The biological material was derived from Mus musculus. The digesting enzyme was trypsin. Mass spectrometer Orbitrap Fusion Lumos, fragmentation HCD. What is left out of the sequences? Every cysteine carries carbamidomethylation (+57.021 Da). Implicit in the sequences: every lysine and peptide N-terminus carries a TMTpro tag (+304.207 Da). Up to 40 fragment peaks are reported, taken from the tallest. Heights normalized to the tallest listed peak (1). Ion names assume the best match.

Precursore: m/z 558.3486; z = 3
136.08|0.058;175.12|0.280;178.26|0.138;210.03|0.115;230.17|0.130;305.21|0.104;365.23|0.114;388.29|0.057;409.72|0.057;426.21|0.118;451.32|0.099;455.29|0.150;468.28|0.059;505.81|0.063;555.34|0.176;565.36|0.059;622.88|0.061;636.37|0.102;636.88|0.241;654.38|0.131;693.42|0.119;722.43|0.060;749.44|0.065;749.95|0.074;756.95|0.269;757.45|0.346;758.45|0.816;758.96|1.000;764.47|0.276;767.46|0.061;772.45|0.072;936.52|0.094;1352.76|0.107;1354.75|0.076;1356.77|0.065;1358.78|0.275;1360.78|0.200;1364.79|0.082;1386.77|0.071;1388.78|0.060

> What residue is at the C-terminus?
Arginine, R.

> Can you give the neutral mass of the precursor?
Mass (neutral) 1672.024 Da, computed as (m/z − 1.00728) × 3.

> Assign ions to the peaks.
- y1, 175.12
- y6, 764.47
- b6²⁺, 636.88
- b5²⁺, 555.34
- b3²⁺, 455.29
- b7²⁺, 693.42
- intact tag, 305.21
- y8, 936.52
- b4²⁺, 505.81
- Imm-Y, 136.08

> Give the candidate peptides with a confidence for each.
KGDTVYILR, high, 99%